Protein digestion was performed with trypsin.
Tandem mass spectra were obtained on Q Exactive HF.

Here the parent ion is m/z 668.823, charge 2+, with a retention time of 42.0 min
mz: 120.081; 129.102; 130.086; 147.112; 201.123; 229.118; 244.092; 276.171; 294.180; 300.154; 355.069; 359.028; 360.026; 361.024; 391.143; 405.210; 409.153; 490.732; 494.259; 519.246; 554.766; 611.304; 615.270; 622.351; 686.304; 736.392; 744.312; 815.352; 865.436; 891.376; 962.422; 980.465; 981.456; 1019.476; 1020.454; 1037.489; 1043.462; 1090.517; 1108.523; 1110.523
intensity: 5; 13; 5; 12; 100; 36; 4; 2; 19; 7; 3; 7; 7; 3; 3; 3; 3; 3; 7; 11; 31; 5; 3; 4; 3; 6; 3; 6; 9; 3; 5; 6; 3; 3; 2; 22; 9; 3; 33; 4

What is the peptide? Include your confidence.
DIAGDENKAEFK
Probability correct: 99%
Other contenders: none in contention

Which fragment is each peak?
147.11	y1
294.18	y2
494.26	y4
622.35	y5
736.39	y6
865.44	y7
980.47	y8
490.73	y8++
1037.49	y9
519.25	y9++
1108.52	y10
554.77	y10++
611.30	y11++
229.12	b2
300.15	b3
1043.46	b10
129.10	y1-H2O
130.09	y1-NH3
276.17	y2-H2O
405.21	y3-H2O
1019.48	y9-H2O
1020.45	y9-NH3
1090.52	y10-H2O
201.12	a2
244.09	EN internal
120.08	imm F

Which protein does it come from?
Glutamine ABC transporter (Glutamine-binding lipoprotein) (BATR1942_11435, A0ABM5LZH1), residues 85 to 96.

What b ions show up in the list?
b2, b3 and b10.

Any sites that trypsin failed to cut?
The chain stayed uncut after K8, which makes 1.